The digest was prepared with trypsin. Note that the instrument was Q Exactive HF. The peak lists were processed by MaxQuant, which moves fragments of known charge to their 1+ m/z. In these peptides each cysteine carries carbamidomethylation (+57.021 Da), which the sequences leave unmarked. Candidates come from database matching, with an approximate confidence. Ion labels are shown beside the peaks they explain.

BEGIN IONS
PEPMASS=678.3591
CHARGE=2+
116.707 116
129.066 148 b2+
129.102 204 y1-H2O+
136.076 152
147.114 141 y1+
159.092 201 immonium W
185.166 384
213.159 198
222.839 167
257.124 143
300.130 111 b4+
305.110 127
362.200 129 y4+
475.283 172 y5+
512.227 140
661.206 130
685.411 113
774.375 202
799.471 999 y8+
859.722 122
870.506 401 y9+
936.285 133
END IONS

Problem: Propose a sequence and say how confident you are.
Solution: GAGNWAPINIGTGK, probability 99%

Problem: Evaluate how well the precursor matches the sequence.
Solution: Error in ppm: +3.2 (calculated m/z 678.3570).

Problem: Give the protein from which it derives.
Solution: Septation protein SUN4 (BJF96_g7541, A0A2J8BWV4), residues 363 to 376.